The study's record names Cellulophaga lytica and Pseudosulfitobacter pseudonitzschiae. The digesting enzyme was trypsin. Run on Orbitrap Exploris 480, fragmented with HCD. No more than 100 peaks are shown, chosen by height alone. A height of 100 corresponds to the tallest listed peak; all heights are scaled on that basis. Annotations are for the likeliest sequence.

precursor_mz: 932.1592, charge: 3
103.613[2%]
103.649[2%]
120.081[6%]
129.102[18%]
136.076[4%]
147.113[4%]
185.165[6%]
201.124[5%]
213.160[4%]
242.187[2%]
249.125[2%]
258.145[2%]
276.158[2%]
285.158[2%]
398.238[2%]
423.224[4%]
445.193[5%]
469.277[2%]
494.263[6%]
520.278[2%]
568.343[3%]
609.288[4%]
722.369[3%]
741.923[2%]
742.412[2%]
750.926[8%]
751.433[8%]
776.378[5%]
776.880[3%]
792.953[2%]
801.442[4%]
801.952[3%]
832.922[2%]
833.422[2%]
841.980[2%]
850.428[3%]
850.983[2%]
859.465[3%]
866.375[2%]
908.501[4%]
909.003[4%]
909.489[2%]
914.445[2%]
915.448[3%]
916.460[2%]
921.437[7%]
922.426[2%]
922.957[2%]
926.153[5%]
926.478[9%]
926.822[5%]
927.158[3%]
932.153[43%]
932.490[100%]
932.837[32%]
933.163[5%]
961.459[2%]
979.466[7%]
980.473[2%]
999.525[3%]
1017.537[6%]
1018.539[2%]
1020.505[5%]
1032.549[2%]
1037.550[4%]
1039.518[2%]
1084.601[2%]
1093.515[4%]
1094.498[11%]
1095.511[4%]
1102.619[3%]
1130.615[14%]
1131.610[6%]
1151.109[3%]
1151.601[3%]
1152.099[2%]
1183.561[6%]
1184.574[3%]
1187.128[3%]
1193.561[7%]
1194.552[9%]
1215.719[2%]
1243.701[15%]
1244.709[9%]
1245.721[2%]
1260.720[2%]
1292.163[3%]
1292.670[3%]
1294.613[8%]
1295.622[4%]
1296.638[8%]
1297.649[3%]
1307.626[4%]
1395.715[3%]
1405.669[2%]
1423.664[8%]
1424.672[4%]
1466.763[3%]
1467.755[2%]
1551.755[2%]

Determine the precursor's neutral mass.
In daltons, 2793.456, from (m/z − 1.00728) × 3.

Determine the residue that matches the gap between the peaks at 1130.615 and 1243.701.
The gap amounts to 113.086; the matching residue is leucine or isoleucine (L/I) at residue mass 113.084.

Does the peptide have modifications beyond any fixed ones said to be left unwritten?
No modifications to list.

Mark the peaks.
147.113 is y1+ +K, 276.158 is y2+ +E, 423.224 is y3+ +F, 494.263 is y4+ +A, 609.288 is y5+ +D, 722.369 is y6+ +I, 850.428 is y7+ +Q, 979.466 is y8+ +E, 1094.498 is y9+ +D, 1193.561 is y10+ +V, 1294.613 is y11+ +T, 1423.664 is y12+ +E, 1551.755 is y13+ +K, 776.378 is y13++, 832.922 is y14++ +I, 213.160 is b2+ +VL, 859.465 is b7+, 1017.537 is b9+ +GT, 1130.615 is b10+ +I, 1243.701 is b11+ +I, 750.926 is b13++ +KE, 801.442 is b14++ +T, 850.983 is b15++ +V, 908.501 is b16++ +D, 1151.109 is b20++, 129.102 is y1-H2O+, 258.145 is y2-H2O+, 961.459 is y8-H2O+, 1405.669 is y12-H2O+, 999.525 is b9-H2O+, 741.923 is b13-H2O++, 742.412 is b13-NH3++, 841.980 is b15-H2O++, 1084.601 is b19-H2O++, 185.165 is a2+, 1102.619 is a10+, 926.153 is precursor-H2O+++, 932.153 is precursor+++, 201.124 is internal-TV, 242.187 is internal-IK, 445.193 is internal-ETVD, 120.081 is imm. F, 751.433 is b13++ isotope, 776.880 is y13++ isotope, 833.422 is y14++ isotope, 909.003 is b16++ isotope, 932.490 is precursor+++ isotope, 980.473 is y8+ isotope, 1018.539 is b9+ isotope, 1095.511 is y9+ isotope, 1131.610 is b10+ isotope, 1151.601 is b20++ isotope, 1152.099 is b20++ 2nd isotope, 1244.709 is b11+ isotope, 1245.721 is b11+ 2nd isotope, 1295.622 is y11+ isotope, 1424.672 is y12+ isotope

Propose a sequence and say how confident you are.
VLFIDRDGTIIKETVDEQIDAFEK 99%